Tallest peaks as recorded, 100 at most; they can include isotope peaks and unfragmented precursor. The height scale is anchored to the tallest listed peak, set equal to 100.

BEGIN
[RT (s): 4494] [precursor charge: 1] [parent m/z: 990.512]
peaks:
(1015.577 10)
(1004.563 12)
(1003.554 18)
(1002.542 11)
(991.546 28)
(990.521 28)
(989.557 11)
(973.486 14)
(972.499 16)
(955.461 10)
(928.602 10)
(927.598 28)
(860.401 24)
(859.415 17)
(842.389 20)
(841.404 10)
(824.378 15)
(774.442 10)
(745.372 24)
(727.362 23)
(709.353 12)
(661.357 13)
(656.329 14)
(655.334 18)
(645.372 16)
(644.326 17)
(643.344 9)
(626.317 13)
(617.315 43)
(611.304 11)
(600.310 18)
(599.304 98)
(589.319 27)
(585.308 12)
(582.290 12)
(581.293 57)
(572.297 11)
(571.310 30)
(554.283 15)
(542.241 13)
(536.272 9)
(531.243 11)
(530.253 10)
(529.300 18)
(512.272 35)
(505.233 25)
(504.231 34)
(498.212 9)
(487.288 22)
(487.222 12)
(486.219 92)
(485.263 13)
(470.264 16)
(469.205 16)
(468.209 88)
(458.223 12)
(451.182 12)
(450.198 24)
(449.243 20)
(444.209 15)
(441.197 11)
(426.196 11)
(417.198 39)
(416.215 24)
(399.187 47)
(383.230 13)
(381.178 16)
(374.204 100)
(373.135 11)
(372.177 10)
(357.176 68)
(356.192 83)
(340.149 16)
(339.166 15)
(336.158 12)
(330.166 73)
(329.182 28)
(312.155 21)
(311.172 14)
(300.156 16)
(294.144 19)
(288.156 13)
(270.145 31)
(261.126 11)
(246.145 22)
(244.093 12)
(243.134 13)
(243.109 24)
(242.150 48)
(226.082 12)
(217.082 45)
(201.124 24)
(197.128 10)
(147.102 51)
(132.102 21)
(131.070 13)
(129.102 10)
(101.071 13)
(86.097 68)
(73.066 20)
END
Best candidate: SELSSIQNL
Certainty: 99%
Molecular formula: C41H71N11O17
Theoretical neutral mass: 989.5029 Da
Intensity explained: 48%
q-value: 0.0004
Organism: Homo sapiens
Neutral mass: 989.505 Da
Order not fixed by the main ion series: S1-E2
Fragment assignments: y1 +L at 132.102, y2 +N at 246.145, y3 +Q at 374.204, y4 +I at 487.288, y6 +SS at 661.357, y7 +L at 774.442, b2 +SE at 217.082, b3 +L at 330.166, b4 +S at 417.198, b5 +S at 504.231, b6 +I at 617.315, b7 +Q at 745.372, b8 +N at 859.415, y3-H2O at 356.192, y4-NH3 at 470.264, y6-H2O at 643.344, y6-NH3 at 644.326, b4-H2O at 399.187, b5-H2O at 486.219, b6-H2O at 599.304, b7-H2O at 727.362, b8-H2O at 841.404, b8-NH3 at 842.389, a6 at 589.319, precursor-H2O at 972.499, precursor-NH3 at 973.486, internal LSS-H2O at 270.145, internal LSS at 288.156, internal SIQ-H2O at 311.172, internal SIQ at 329.182, internal SSIQ at 416.215, immonium L/I at 86.097, immonium Q at 101.071, b5-H2O isotope at 487.222, b6-H2O isotope at 600.310

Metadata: Biological source: Homo sapiens. Conditions of this sample: strain: HMy2.C1R transfected with HLA-B*40:02; material: B lymphoblastoid cells; extract: HLA class I-bound peptides (W6/32 immunoaffinity, acid elution). No protease step here; the peptides were measured undigested. Fragment spectra were generated by HCD and measured on Q Exactive.